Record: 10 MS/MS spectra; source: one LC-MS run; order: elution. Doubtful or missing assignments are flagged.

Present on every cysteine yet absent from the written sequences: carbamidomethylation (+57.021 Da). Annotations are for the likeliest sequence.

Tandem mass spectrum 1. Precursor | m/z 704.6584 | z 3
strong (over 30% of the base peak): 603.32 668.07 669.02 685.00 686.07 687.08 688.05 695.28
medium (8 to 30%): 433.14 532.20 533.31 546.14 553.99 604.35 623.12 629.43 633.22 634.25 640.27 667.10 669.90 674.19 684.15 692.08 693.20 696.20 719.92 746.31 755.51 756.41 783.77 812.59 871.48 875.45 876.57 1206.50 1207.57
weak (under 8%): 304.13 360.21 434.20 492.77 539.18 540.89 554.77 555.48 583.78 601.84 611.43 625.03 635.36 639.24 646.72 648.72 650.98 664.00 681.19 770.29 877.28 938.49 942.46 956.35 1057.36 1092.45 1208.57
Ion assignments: y(3) +GQR (360.21) | y(5) +GE (546.14) | y(6) +G (603.32) | y(7) +A (674.19) | y(11)++ (492.77) | b(10) (871.48) | b(12) +AD (1057.36) | b(17)++ (719.92) | b(18)++ +A (755.51) | b(19)++ +G (783.77) | b(20)++ +G (812.59) | b(14)-H2O (1207.57) | b(18)-H2O++ (746.31) | b(16)++ or y(16)-NH3++ (684.15) | y(6) 13C (604.35) | b(14)-H2O 13C (1208.57)
Putative peptide: VEDGEGAAAAADAPAAAAGGEGQR (probable, 90%)
Formula: C84H134N28O36 | Calculated mass: 2110.9516 Da | Precursor mass error: +0.9 ppm | Explained intensity: 22%

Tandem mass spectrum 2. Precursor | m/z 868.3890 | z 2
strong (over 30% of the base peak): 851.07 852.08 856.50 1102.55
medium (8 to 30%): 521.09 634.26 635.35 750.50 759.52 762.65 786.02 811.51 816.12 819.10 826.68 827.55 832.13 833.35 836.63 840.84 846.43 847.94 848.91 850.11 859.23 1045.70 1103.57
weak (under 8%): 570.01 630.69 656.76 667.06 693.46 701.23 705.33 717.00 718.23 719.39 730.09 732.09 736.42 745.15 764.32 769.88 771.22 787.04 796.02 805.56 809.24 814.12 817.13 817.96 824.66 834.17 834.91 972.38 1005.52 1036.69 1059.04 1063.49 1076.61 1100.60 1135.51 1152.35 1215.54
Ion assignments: y(7) (764.32) | y(10) +AAV (1005.52) | y(11) +P (1102.55) | y(12) +I (1215.54) | b(4) (521.09) | b(5) +I (634.26) | b(9) (972.38) | y(8)-NH3 (846.43) | parent-H2O++ (859.23) | y(11) 13C (1103.57)
Putative peptide: DM(ox)EEIPAAVTDASENK (probable, 90%)
Formula: C70H114N18O31S | Calculated mass: 1734.7618 Da | Precursor mass error: +0.9 ppm | Explained intensity: 26%

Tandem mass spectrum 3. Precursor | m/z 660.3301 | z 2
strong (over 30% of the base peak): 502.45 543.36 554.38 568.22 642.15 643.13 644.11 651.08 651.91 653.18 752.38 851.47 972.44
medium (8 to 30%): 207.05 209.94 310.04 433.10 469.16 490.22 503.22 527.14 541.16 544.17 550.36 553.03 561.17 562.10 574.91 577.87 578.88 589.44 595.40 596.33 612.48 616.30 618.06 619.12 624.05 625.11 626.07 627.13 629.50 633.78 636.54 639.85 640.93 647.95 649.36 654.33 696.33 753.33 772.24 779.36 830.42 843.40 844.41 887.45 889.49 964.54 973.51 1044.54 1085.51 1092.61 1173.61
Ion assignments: nothing assigned
Putative peptide: none found

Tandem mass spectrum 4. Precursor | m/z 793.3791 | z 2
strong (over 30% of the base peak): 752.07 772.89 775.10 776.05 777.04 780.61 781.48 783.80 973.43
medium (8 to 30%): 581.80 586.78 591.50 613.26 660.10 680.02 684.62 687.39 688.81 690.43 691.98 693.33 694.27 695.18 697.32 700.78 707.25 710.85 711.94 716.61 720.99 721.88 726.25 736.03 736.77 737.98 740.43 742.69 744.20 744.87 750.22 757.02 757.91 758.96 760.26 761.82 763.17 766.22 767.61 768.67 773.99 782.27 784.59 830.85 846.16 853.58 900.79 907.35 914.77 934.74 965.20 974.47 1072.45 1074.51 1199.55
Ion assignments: y(9) (973.43) | y(10) +V (1072.45) | b(6) (613.26) | y(9) 13C (974.47)
Putative peptide: LPDGMVPGDVDLSDR (possible, 50%)

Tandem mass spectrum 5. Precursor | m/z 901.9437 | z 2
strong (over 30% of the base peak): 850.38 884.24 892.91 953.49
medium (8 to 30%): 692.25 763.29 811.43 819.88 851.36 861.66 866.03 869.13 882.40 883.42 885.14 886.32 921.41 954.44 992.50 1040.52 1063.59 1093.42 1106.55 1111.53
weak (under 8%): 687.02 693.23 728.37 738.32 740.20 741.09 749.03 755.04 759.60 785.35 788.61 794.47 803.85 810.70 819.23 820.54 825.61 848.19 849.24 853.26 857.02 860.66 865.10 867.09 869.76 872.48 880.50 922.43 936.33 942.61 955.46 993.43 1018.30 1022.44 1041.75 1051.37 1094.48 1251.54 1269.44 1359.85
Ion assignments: y(7) (692.25) | y(8) +A (763.29) | y(9) +S (850.38) | y(10) +A (921.41) | y(11) +A (992.50) | y(12) +A (1063.59) | b(7) (811.43) | b(8) +A (882.40) | b(9) +A (953.49) | b(10) +S (1040.52) | b(11) +A (1111.53) | b(7)-NH3 (794.47) | b(10)-H2O (1022.44) | b(13)-H2O (1251.54) | parent-H2O++ (892.91) | y(7) 13C (693.23) | y(9) 13C (851.36) | y(10) 13C (922.43) | b(9) 13C (954.44) | y(11) 13C (993.43)
Putative peptide: LQQQELAAASASADALSE (probable, 90%)
Formula: C74H123N21O31 | Calculated mass: 1801.8694 Da | Precursor mass error: +1.9 ppm | Explained intensity: 56%

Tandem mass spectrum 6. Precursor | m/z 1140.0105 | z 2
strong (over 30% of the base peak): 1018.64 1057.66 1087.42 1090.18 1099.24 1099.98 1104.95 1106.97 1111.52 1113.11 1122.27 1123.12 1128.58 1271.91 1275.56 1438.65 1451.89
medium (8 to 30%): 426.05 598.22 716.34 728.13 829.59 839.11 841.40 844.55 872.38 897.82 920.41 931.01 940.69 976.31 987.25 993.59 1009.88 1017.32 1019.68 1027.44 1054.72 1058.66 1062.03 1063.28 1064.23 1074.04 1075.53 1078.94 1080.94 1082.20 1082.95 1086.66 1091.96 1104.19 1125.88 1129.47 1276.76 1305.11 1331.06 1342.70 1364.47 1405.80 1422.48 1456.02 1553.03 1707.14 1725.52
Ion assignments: y(7) (716.34) | y(11) (1128.58) | y(12) +M(ox) (1275.56) | y(13) +Y (1438.65) | y(18)++ (1018.64) | y(19)++ +E (1082.95) | b(6) (728.13) | b(7) +L (841.40) | b(8)-NH3 (987.25) | a(8) (976.31) | y(11) 13C (1129.47)
Putative peptide: NEPEEELYM(ox)PDTVDVVGGNR (probable, 90%)
Formula: C95H147N25O38S | Calculated mass: 2278.0060 Da | Precursor mass error: +0.2 ppm | Explained intensity: 24%

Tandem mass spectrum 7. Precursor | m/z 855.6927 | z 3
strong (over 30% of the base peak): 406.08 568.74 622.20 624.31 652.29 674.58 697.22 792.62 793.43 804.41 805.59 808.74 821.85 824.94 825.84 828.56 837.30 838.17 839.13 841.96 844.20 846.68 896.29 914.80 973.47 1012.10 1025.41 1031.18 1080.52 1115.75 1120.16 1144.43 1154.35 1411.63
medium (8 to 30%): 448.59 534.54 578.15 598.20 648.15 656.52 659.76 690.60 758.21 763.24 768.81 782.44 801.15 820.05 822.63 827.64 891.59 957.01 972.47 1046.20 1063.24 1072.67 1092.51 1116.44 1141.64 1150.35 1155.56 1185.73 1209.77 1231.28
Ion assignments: y(4) (406.08) | y(6) +FV (652.29) | y(8) +DE (896.29) | y(8)++ (448.59) | y(9) +E (1025.41) | y(10) +E (1154.35) | y(14)++ (792.62) | y(17)++ +TSG (914.80) | y(18)++ +D (972.47) | y(19)++ +F (1046.20) | b(5) (622.20) | b(7) +DT (838.17) | b(12)++ (656.52) | b(18)++ (1031.18) | b(19)++ +V (1080.52) | b(20)++ +A (1115.75) | b(21)++ +G (1144.43) | b(22)++ +M (1209.77) | y(7)-H2O (763.24) | b(13)-H2O++ (697.22) | b(7) 13C (839.13)
Putative peptide: IMDDFDTSGNDTVEEDEFVAGMK (probable, 90%)
Formula: C107H161N25O44S2 | Calculated mass: 2564.0571 Da | Precursor mass error: -0.3 ppm | Explained intensity: 40%

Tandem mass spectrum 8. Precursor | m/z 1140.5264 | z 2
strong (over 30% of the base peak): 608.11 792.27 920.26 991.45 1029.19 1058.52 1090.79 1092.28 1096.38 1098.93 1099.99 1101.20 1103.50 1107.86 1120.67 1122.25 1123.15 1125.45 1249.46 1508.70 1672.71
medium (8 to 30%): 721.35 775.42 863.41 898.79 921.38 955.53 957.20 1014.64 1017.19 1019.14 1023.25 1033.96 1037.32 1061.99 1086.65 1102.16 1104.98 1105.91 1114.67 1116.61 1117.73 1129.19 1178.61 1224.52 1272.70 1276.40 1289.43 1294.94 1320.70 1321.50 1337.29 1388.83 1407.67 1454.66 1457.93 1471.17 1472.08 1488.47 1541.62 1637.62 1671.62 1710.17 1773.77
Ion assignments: y(6) (608.11) | y(7) +I (721.35) | y(8) +A (792.27) | y(9) +A (863.41) | y(10) +G (920.26) | y(11) +A (991.45) | y(12) +E (1120.67) | y(13) +E (1249.46) | y(14) +A (1320.70) | y(15) +S (1407.67) | y(16) +T (1508.70) | y(17) +Y (1671.62) | b(12) (1289.43) | b(15) +AGA (1488.47) | b(17) +AI (1672.71) | b(18) +T (1773.77) | b(16)-H2O (1541.62) | y(14) 13C (1321.50)
Putative peptide: GFGFVTYTSAEEAGAAITGMDGK (confident, 99%)
Formula: C100H150N24O35S | Calculated mass: 2279.0416 Da | Precursor mass error: -1.5 ppm | Explained intensity: 30%

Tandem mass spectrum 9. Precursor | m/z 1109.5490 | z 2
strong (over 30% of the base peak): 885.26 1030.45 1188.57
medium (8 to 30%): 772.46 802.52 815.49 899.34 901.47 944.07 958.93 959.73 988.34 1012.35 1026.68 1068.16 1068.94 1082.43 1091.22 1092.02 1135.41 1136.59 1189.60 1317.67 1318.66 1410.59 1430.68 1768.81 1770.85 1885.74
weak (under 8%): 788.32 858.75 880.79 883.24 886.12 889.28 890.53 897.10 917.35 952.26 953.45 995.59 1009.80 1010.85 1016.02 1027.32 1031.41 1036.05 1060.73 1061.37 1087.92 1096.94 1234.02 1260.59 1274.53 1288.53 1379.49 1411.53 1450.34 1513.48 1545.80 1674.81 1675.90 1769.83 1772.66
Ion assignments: y(8) (815.49) | y(11) +PFE (1188.57) | y(12) +E (1317.67) | y(13) +L (1430.68) | y(14) +D (1545.80) | y(15) +E (1674.81) | y(18)++ +AMI (995.59) | b(7) (788.32) | b(8) +L (901.47) | b(9) +E (1030.45) | b(11) +PF (1274.53) | b(16) (1772.66) | b(17) +L (1885.74) | y(16)-NH3 (1770.85) | b(8)-H2O (883.24) | b(9)-H2O (1012.35) | b(9) 13C (1031.41) | y(11) 13C (1189.60) | y(12) 13C (1318.66) | y(15) 13C (1675.90)
Putative peptide: VEAMIEDLEPFEGQALLDAK (confident, 99%)
Formula: C98H156N22O34S | Calculated mass: 2217.0875 Da | Precursor mass error: -1.8 ppm | Explained intensity: 43%

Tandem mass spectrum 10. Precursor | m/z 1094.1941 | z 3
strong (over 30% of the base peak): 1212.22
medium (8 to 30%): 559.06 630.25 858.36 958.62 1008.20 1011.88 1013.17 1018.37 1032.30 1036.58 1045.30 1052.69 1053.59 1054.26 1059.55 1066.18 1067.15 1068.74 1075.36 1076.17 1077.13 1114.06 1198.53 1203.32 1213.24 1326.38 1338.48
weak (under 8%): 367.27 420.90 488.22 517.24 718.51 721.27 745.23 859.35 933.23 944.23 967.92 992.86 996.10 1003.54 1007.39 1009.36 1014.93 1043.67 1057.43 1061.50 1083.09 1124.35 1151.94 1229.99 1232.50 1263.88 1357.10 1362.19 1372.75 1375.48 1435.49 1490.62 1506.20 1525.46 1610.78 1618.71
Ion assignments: y(23)++ (1114.06) | y(25)++ +PV (1212.22) | y(27)++ +DI (1326.38) | b(5) (488.22) | b(6) +A (559.06) | b(7) +A (630.25) | b(8) +D (745.23) | b(9) +I (858.36) | b(11) +PV (1054.26) | b(15)-NH3 (1490.62) | b(9) 13C (859.35)
Putative peptide: (ac)-STDAAAADIPVPQVEATADPVVETTADAAAGDAK (probable, 90%)
Formula: C138H222N36O56 | Calculated mass: 3279.5630 Da | Precursor mass error: -0.8 ppm | Explained intensity: 32%

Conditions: Protein cleavage by trypsin. Dissociation method: CID. Expect fragment mass errors of up to 0.5 m/z.